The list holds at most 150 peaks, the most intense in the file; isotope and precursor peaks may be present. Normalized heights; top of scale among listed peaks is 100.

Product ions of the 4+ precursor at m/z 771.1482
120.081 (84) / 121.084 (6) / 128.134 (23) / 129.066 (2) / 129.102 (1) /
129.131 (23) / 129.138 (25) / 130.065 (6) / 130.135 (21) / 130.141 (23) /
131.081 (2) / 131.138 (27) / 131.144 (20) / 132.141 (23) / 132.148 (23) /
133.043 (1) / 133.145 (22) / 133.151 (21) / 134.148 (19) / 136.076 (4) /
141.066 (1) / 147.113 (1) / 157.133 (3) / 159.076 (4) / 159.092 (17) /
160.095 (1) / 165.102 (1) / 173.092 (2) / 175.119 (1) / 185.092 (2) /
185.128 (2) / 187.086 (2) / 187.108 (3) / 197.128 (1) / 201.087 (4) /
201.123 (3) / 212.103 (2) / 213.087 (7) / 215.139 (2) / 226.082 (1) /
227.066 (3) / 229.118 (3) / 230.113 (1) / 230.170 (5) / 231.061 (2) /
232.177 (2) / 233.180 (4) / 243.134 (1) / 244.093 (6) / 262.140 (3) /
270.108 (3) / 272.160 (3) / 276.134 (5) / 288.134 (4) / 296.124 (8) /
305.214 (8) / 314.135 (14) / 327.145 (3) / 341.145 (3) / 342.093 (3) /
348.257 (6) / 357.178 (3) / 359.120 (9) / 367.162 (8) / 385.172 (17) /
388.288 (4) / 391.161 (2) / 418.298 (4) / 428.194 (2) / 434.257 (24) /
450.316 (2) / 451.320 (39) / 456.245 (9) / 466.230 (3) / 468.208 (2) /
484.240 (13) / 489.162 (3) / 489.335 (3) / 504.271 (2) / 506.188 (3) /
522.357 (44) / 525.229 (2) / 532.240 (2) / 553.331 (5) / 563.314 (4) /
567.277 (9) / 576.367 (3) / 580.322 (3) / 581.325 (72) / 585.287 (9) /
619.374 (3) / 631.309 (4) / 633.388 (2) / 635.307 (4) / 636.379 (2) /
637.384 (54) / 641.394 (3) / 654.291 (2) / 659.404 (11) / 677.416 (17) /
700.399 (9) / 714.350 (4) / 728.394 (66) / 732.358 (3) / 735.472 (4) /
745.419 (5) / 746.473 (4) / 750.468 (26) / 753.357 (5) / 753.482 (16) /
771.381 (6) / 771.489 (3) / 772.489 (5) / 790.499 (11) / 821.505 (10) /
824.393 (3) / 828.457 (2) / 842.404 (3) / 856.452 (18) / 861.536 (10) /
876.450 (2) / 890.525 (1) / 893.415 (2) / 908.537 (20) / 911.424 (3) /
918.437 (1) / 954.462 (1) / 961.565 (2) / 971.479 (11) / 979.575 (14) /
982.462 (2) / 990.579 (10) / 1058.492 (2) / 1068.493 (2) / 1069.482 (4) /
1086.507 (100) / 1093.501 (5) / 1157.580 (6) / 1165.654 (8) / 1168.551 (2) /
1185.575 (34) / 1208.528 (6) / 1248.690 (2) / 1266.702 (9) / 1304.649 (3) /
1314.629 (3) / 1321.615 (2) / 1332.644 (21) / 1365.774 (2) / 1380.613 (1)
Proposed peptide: [TMTpro]-EFFQDDVFPDTAVTWASALDAK[TMTpro] [99%]
Mods: a TMTpro tag on the N-terminus and a TMTpro tag on K22
Matched intensity: 79%
Bonds covered: 18 of 21
From protein: Coronin-7 (Coro7, O35828)
Location: 818-839
Precursor neutral mass: 3080.564 Da
Order not fixed by the main ion series: P9-A12
Ion assignments: [(120.081, "immonium F"), (121.084, "immonium F 13C"), (128.134, "tag reporter"), (129.131, "tag reporter"), (129.138, "tag reporter"), (130.135, "tag reporter"), (130.141, "tag reporter"), (131.081, "int AS-CO"), (131.138, "tag reporter"), (131.144, "tag reporter"), (132.141, "tag reporter"), (132.148, "tag reporter"), (133.145, "tag reporter"), (133.151, "tag reporter"), (134.148, "tag reporter"), (141.066, "int AS-H2O"), (157.133, "int AL-CO"), (159.076, "int AS"), (159.092, "immonium W"), (160.095, "immonium W 13C"), (173.092, "int TA"), (185.092, "int PD-CO"), (185.128, "int AL"), (201.123, "int VT"), (212.103, "int ASA-H2O"), (213.087, "int PD"), (229.118, "int LD"), (230.113, "int ASA"), (231.061, "int DD"), (244.093, "int QD"), (272.160, "int TAV"), (276.134, "int FQ"), (288.134, "int TW"), (296.124, "int PDT-H2O"), (305.214, "intact tag"), (314.135, "int PDT"), (359.120, "int QDD"), (385.172, "int PDTA"), (391.161, "int FQD"), (434.257, "b1"), (451.320, "y1"), (484.240, "int PDTAV"), (506.188, "int FQDD"), (522.357, "y2"), (553.331, "a2"), (563.314, "b2-H2O"), (581.325, "b2"), (585.287, "int PDTAVT"), (619.374, "y3-H2O"), (637.384, "y3"), (700.399, "a3"), (728.394, "b3"), (750.468, "y4"), (821.505, "y5"), (828.457, "a4"), (856.452, "b4"), (890.525, "y6-H2O"), (908.537, "y6"), (961.565, "y7-H2O"), (971.479, "b5"), (979.575, "y7"), (1068.493, "b6-H2O"), (1069.482, "b6-NH3"), (1086.507, "b6"), (1157.580, "a7"), (1165.654, "y8"), (1168.551, "b7-NH3"), (1185.575, "b7"), (1248.690, "y9-H2O"), (1266.702, "y9"), (1304.649, "a8"), (1314.629, "b8-H2O"), (1332.644, "b8"), (1365.774, "y10")]

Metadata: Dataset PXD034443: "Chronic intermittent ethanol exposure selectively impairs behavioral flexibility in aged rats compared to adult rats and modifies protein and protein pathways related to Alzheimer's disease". In terms of species, the sample is from Rattus norvegicus. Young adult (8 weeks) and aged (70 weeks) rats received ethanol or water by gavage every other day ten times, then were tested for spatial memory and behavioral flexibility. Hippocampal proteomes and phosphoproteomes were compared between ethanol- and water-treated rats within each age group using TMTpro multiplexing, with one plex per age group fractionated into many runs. Experimental condition: material: hippocampus; time: aged (70 weeks old at start); tmt mix: ethanol gavage and water gavage rats; fraction: 24. Proteolysis was carried out with trypsin. The mass spectrometer used for acquisition was Q Exactive HF.